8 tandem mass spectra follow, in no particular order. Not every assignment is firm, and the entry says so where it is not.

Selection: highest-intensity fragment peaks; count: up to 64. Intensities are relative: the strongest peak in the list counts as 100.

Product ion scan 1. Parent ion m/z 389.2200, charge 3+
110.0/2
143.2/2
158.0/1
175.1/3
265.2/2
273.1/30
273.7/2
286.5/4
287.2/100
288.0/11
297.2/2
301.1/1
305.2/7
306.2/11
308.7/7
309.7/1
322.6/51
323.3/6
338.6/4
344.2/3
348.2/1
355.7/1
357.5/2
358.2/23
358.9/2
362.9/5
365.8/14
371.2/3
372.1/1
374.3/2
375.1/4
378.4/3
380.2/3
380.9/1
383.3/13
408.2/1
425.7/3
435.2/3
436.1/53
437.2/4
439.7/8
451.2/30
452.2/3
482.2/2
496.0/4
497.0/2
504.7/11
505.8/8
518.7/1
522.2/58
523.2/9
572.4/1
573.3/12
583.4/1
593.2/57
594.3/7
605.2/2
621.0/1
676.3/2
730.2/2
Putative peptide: (tmtpro)-MHAAYIR
ID confidence: high, 99%
Protein's organism: Homo sapiens
Ions assigned:
110.0/2 immonium H
143.2/2 unassigned
158.0/1 unassigned
175.1/3 y(1)+
265.2/2 unassigned
273.1/30 unassigned
273.7/2 unassigned
286.5/4 unassigned
287.2/100 b(2)++
288.0/11 unassigned
297.2/2 y(5)++
301.1/1 unassigned
305.2/7 unassigned
306.2/11 unassigned
308.7/7 unassigned
309.7/1 unassigned
322.6/51 b(3)++
323.3/6 unassigned
338.6/4 unassigned
344.2/3 unassigned
348.2/1 unassigned
355.7/1 unassigned
357.5/2 unassigned
358.2/23 b(4)++
358.9/2 unassigned
362.9/5 unassigned
365.8/14 y(6)++
371.2/3 unassigned
372.1/1 unassigned
374.3/2 unassigned
375.1/4 unassigned
378.4/3 unassigned
380.2/3 unassigned
380.9/1 unassigned
383.3/13 parent-H2O+++
408.2/1 unassigned
425.7/3 unassigned
435.2/3 unassigned
436.1/53 b(1)+
437.2/4 b(1)+ isotope
439.7/8 b(5)++
451.2/30 y(3)+
452.2/3 y(3)+ isotope
482.2/2 unassigned
496.0/4 unassigned
497.0/2 unassigned
504.7/11 unassigned
505.8/8 unassigned
518.7/1 unassigned
522.2/58 y(4)+
523.2/9 y(4)+ isotope
572.4/1 unassigned
573.3/12 b(2)+
583.4/1 unassigned
593.2/57 y(5)+
594.3/7 y(5)+ isotope
605.2/2 unassigned
621.0/1 unassigned
676.3/2 unassigned
730.2/2 unassigned

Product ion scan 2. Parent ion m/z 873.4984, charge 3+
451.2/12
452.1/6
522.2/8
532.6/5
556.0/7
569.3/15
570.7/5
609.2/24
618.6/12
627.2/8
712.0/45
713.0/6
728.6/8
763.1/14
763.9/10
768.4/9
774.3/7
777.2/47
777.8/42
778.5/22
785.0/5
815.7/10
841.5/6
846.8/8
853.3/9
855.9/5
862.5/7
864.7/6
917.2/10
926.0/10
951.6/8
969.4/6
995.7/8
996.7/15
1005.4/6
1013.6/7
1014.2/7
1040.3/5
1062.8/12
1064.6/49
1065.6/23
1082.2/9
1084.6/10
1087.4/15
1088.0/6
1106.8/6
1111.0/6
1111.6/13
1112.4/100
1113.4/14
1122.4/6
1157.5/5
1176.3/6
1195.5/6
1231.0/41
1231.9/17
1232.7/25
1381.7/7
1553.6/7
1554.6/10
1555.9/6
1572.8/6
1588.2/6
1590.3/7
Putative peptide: (tmtpro)-EVGK(tmtpro)DVWMPVTSASAK(tmtpro) with an M+1 precursor
ID confidence: high, 99%
Protein's organism: Homo sapiens
Ions assigned:
451.2/12 y(1)+
452.1/6 unassigned
522.2/8 y(2)+
532.6/5 y(8)++
556.0/7 unassigned
569.3/15 b(5)++
570.7/5 unassigned
609.2/24 y(3)+
618.6/12 unassigned
627.2/8 unassigned
712.0/45 b(7)++
713.0/6 unassigned
728.6/8 unassigned
763.1/14 unassigned
763.9/10 unassigned
768.4/9 b(8)-H2O++
774.3/7 unassigned
777.2/47 b(8)++
777.8/42 unassigned
778.5/22 unassigned
785.0/5 unassigned
815.7/10 unassigned
841.5/6 unassigned
846.8/8 unassigned
853.3/9 unassigned
855.9/5 unassigned
862.5/7 unassigned
864.7/6 unassigned
917.2/10 b(11)-H2O++
926.0/10 b(11)++
951.6/8 unassigned
969.4/6 b(12)++
995.7/8 unassigned
996.7/15 unassigned
1005.4/6 unassigned
1013.6/7 unassigned
1014.2/7 unassigned
1040.3/5 unassigned
1062.8/12 unassigned
1064.6/49 y(8)+
1065.6/23 y(8)+ isotope
1082.2/9 unassigned
1084.6/10 unassigned
1087.4/15 unassigned
1088.0/6 unassigned
1106.8/6 unassigned
1111.0/6 unassigned
1111.6/13 unassigned
1112.4/100 unassigned
1113.4/14 unassigned
1122.4/6 unassigned
1157.5/5 unassigned
1176.3/6 unassigned
1195.5/6 y(9)+
1231.0/41 unassigned
1231.9/17 unassigned
1232.7/25 unassigned
1381.7/7 y(10)+
1553.6/7 b(8)+
1554.6/10 unassigned
1555.9/6 unassigned
1572.8/6 unassigned
1588.2/6 unassigned
1590.3/7 unassigned

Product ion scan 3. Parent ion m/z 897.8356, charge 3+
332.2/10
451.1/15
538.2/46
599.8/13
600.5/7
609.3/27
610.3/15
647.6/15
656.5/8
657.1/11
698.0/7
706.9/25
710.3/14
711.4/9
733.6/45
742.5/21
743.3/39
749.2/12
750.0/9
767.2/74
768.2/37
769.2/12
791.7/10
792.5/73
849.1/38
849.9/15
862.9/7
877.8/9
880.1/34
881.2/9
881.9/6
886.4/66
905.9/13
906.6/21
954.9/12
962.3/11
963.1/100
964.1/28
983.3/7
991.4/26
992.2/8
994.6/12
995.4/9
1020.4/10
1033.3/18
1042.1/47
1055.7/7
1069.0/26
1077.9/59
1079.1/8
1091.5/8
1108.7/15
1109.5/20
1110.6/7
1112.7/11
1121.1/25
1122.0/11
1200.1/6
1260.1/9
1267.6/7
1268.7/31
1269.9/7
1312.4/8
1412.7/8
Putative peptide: (tmtpro)-RSDTGLYTITAVN(deam)NLGTASK(tmtpro)
ID confidence: low, 60%
Alternative assignments: (tmtpro)-RSDTGLYTITAVNN(deam)LGTASK(tmtpro) - very low, 25%
These differ only in where the modification sits.
Protein's organism: Homo sapiens
Ions assigned, taking the likeliest candidate:
332.2/10 b(3)++
451.1/15 y(1)+
538.2/46 y(2)+
599.8/13 b(8)++
600.5/7 unassigned
609.3/27 y(3)+
610.3/15 unassigned
647.6/15 unassigned
656.5/8 b(9)++
657.1/11 unassigned
698.0/7 unassigned
706.9/25 b(10)++
710.3/14 y(4)+
711.4/9 unassigned
733.6/45 unassigned
742.5/21 b(11)++
743.3/39 unassigned
749.2/12 unassigned
750.0/9 unassigned
767.2/74 y(5)+
768.2/37 y(5)+ isotope
769.2/12 unassigned
791.7/10 b(12)++
792.5/73 unassigned
849.1/38 b(13)++
849.9/15 unassigned
862.9/7 unassigned
877.8/9 unassigned
880.1/34 unassigned
881.2/9 unassigned
881.9/6 unassigned
886.4/66 unassigned
905.9/13 unassigned
906.6/21 b(14)++
954.9/12 unassigned
962.3/11 unassigned
963.1/100 b(15)++
964.1/28 unassigned
983.3/7 unassigned
991.4/26 b(16)++
992.2/8 unassigned
994.6/12 y(7)+
995.4/9 y(7)+ isotope
1020.4/10 unassigned
1033.3/18 unassigned
1042.1/47 b(17)++
1055.7/7 unassigned
1069.0/26 unassigned
1077.9/59 b(18)++
1079.1/8 unassigned
1091.5/8 y(8)-H2O+
1108.7/15 unassigned
1109.5/20 y(8)+
1110.6/7 y(8)+ isotope
1112.7/11 unassigned
1121.1/25 b(19)++
1122.0/11 unassigned
1200.1/6 unassigned
1260.1/9 unassigned
1267.6/7 unassigned
1268.7/31 unassigned
1269.9/7 unassigned
1312.4/8 unassigned
1412.7/8 b(10)+

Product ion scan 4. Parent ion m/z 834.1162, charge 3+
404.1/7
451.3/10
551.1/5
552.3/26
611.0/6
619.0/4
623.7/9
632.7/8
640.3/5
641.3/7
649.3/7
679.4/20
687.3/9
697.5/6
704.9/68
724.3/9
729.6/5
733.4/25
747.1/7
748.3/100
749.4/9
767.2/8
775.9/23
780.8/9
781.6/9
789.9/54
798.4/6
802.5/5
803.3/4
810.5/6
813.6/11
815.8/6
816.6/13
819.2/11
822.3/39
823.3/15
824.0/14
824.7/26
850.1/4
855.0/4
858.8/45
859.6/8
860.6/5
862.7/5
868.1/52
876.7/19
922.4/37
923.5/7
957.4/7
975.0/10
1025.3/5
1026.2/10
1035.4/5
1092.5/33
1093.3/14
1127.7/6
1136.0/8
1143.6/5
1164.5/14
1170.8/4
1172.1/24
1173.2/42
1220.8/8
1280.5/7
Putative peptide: (tmtpro)-VYAC(cam)EVTH(ox)QGLSSPVTK(tmtpro)
ID confidence: low, 55%
Ions assigned:
404.1/7 b(1)+
451.3/10 y(1)+
551.1/5 unassigned
552.3/26 y(2)+
611.0/6 y(9)++
619.0/4 unassigned
623.7/9 unassigned
632.7/8 unassigned
640.3/5 unassigned
641.3/7 unassigned
649.3/7 unassigned
679.4/20 unassigned
687.3/9 y(10)++
697.5/6 unassigned
704.9/68 b(9)++
724.3/9 b(10)-H2O++
729.6/5 unassigned
733.4/25 b(10)++
747.1/7 unassigned
748.3/100 y(4)+
749.4/9 y(4)+ isotope
767.2/8 unassigned
775.9/23 unassigned
780.8/9 b(11)-H2O++
781.6/9 unassigned
789.9/54 b(11)++
798.4/6 b(4)+
802.5/5 unassigned
803.3/4 unassigned
810.5/6 unassigned
813.6/11 unassigned
815.8/6 unassigned
816.6/13 unassigned
819.2/11 unassigned
822.3/39 unassigned
823.3/15 unassigned
824.0/14 unassigned
824.7/26 unassigned
850.1/4 unassigned
855.0/4 unassigned
858.8/45 unassigned
859.6/8 unassigned
860.6/5 unassigned
862.7/5 unassigned
868.1/52 b(13)-H2O++
876.7/19 b(13)++
922.4/37 y(6)+
923.5/7 y(6)+ isotope
957.4/7 unassigned
975.0/10 b(15)++
1025.3/5 unassigned
1026.2/10 b(6)+
1035.4/5 y(7)+
1092.5/33 y(8)+
1093.3/14 y(8)+ isotope
1127.7/6 unassigned
1136.0/8 unassigned
1143.6/5 unassigned
1164.5/14 unassigned
1170.8/4 unassigned
1172.1/24 unassigned
1173.2/42 unassigned
1220.8/8 y(9)+
1280.5/7 b(8)+

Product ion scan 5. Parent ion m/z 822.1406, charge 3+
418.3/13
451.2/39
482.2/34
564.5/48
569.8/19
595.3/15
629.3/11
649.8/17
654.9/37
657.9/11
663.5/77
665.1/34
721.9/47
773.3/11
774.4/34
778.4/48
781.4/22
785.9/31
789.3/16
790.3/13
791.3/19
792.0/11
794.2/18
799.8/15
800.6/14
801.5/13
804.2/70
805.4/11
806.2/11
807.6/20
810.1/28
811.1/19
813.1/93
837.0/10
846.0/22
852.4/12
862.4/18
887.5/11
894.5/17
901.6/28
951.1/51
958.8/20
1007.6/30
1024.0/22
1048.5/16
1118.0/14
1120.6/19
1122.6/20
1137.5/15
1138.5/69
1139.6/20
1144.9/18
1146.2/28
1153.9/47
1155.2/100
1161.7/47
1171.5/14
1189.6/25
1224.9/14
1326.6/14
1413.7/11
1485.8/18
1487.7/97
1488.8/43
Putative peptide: (tmtpro)-ILQDIASGSHP(ox)FSQVLK(tmtpro)
ID confidence: very low, 35%
Ions assigned:
418.3/13 b(1)+
451.2/39 y(1)+
482.2/34 unassigned
564.5/48 y(2)+
569.8/19 y(7)++
595.3/15 b(9)++
629.3/11 unassigned
649.8/17 unassigned
654.9/37 b(10)-H2O++
657.9/11 unassigned
663.5/77 y(3)+
665.1/34 unassigned
721.9/47 unassigned
773.3/11 unassigned
774.4/34 b(4)+
778.4/48 unassigned
781.4/22 unassigned
785.9/31 unassigned
789.3/16 y(12)++
790.3/13 unassigned
791.3/19 y(4)+
792.0/11 unassigned
794.2/18 b(12)++
799.8/15 unassigned
800.6/14 unassigned
801.5/13 unassigned
804.2/70 unassigned
805.4/11 unassigned
806.2/11 unassigned
807.6/20 unassigned
810.1/28 unassigned
811.1/19 unassigned
813.1/93 unassigned
837.0/10 unassigned
846.0/22 y(13)++
852.4/12 unassigned
862.4/18 unassigned
887.5/11 b(5)+
894.5/17 unassigned
901.6/28 b(14)++
951.1/51 b(15)++
958.8/20 unassigned
1007.6/30 b(16)++ or y(6)-H2O+
1024.0/22 y(16)++
1048.5/16 unassigned
1118.0/14 unassigned
1120.6/19 y(7)-H2O+
1122.6/20 unassigned
1137.5/15 unassigned
1138.5/69 y(7)+
1139.6/20 y(7)+ isotope
1144.9/18 unassigned
1146.2/28 unassigned
1153.9/47 unassigned
1155.2/100 unassigned
1161.7/47 unassigned
1171.5/14 unassigned
1189.6/25 b(9)+
1224.9/14 unassigned
1326.6/14 b(10)+
1413.7/11 unassigned
1485.8/18 unassigned
1487.7/97 unassigned
1488.8/43 unassigned

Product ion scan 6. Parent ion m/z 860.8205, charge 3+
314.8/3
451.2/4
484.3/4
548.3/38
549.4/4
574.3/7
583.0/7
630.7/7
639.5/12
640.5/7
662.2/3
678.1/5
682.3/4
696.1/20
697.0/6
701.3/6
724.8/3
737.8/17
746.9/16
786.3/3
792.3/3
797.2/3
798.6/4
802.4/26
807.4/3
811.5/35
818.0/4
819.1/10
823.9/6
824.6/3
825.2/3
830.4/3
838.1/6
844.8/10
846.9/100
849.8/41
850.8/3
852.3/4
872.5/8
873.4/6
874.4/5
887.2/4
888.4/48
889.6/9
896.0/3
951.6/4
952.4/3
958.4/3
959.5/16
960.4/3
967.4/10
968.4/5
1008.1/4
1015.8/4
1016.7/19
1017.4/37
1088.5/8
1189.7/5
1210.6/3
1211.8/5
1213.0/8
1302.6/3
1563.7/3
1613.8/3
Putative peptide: unidentified

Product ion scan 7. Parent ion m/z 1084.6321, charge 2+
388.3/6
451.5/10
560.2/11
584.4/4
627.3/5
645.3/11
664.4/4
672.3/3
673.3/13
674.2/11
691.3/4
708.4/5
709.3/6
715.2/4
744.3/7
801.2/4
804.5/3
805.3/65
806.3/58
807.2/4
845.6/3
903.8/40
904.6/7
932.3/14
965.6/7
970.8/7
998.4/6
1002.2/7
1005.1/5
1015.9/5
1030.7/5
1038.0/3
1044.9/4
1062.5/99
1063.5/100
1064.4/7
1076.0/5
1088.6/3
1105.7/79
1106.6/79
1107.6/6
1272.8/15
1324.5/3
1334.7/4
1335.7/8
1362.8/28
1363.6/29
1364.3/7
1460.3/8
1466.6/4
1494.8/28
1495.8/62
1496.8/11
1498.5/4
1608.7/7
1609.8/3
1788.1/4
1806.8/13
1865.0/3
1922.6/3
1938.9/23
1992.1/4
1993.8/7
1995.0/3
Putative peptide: (tmtpro)-GPTIK(tmtpro)PC(cam)PPC(cam)K(tmtpro) with an M+1 precursor
ID confidence: high, 99%
Ions assigned:
388.3/6 unassigned
451.5/10 y(1)+
560.2/11 b(3)+
584.4/4 unassigned
627.3/5 unassigned
645.3/11 a(4)+
664.4/4 unassigned
672.3/3 unassigned
673.3/13 b(4)+
674.2/11 unassigned
691.3/4 y(3)-NH3+
708.4/5 y(3)+
709.3/6 unassigned
715.2/4 unassigned
744.3/7 unassigned
801.2/4 unassigned
804.5/3 y(8)++
805.3/65 y(4)+
806.3/58 unassigned
807.2/4 unassigned
845.6/3 unassigned
903.8/40 y(10)++
904.6/7 unassigned
932.3/14 unassigned
965.6/7 y(5)+
970.8/7 unassigned
998.4/6 unassigned
1002.2/7 unassigned
1005.1/5 unassigned
1015.9/5 unassigned
1030.7/5 unassigned
1038.0/3 unassigned
1044.9/4 unassigned
1062.5/99 y(6)+
1063.5/100 unassigned
1064.4/7 unassigned
1076.0/5 unassigned
1088.6/3 b(5)-NH3+
1105.7/79 b(5)+
1106.6/79 unassigned
1107.6/6 unassigned
1272.8/15 unassigned
1324.5/3 unassigned
1334.7/4 unassigned
1335.7/8 unassigned
1362.8/28 b(7)+
1363.6/29 b(7)+ isotope
1364.3/7 unassigned
1460.3/8 unassigned
1466.6/4 unassigned
1494.8/28 y(7)+
1495.8/62 unassigned
1496.8/11 unassigned
1498.5/4 unassigned
1608.7/7 unassigned
1609.8/3 unassigned
1788.1/4 y(10)-H2O+
1806.8/13 unassigned
1865.0/3 unassigned
1922.6/3 unassigned
1938.9/23 unassigned
1992.1/4 unassigned
1993.8/7 unassigned
1995.0/3 unassigned

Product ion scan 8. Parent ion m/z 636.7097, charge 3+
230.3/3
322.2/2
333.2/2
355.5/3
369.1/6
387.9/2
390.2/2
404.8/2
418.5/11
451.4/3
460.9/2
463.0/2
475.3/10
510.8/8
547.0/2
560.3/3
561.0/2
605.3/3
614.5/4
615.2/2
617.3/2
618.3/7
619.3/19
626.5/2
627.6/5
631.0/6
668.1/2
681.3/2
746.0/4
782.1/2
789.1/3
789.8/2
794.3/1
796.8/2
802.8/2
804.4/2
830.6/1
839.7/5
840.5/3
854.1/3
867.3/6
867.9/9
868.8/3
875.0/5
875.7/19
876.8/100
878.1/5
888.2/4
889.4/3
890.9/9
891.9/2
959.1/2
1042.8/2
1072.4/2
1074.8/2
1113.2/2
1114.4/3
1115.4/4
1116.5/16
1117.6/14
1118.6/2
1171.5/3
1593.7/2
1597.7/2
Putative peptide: (tmtpro)-K(tmtpro)VLAVNQENER
ID confidence: high, 99%
Protein's organism: Homo sapiens
Ions assigned:
230.3/3 unassigned
322.2/2 unassigned
333.2/2 unassigned
355.5/3 unassigned
369.1/6 b(1)++
387.9/2 unassigned
390.2/2 unassigned
404.8/2 unassigned
418.5/11 b(2)++ or y(3)+
451.4/3 unassigned
460.9/2 unassigned
463.0/2 unassigned
475.3/10 b(3)++
510.8/8 b(4)++
547.0/2 unassigned
560.3/3 b(5)++
561.0/2 unassigned
605.3/3 unassigned
614.5/4 unassigned
615.2/2 unassigned
617.3/2 b(6)++
618.3/7 unassigned
619.3/19 unassigned
626.5/2 unassigned
627.6/5 unassigned
631.0/6 unassigned
668.1/2 unassigned
681.3/2 b(7)++
746.0/4 b(8)++
782.1/2 unassigned
789.1/3 y(6)+
789.8/2 unassigned
794.3/1 unassigned
796.8/2 unassigned
802.8/2 b(9)++
804.4/2 unassigned
830.6/1 unassigned
839.7/5 unassigned
840.5/3 unassigned
854.1/3 unassigned
867.3/6 unassigned
867.9/9 b(10)++
868.8/3 unassigned
875.0/5 unassigned
875.7/19 unassigned
876.8/100 unassigned
878.1/5 unassigned
888.2/4 y(7)+
889.4/3 y(7)+ isotope
890.9/9 unassigned
891.9/2 unassigned
959.1/2 unassigned
1042.8/2 unassigned
1072.4/2 y(9)+
1074.8/2 unassigned
1113.2/2 unassigned
1114.4/3 unassigned
1115.4/4 unassigned
1116.5/16 unassigned
1117.6/14 unassigned
1118.6/2 unassigned
1171.5/3 y(10)+
1593.7/2 unassigned
1597.7/2 unassigned

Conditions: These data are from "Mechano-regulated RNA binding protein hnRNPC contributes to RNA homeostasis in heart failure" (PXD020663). The sample was sourced from Homo sapiens. The study asks how extracellular matrix remodelling in heart failure changes the RNA-binding protein hnRNPC, its localisation to the sarcomeric Z-disk, and alternative splicing. The proteomics part uses hnRNPC immunoprecipitation and TMT-labelled quantitative proteomics. Cleaved with trypsin. The measurements used Orbitrap Fusion Lumos as the mass spectrometer and CID for fragmentation. Fragments were measured at unit resolution, so match them within 0.5 m/z.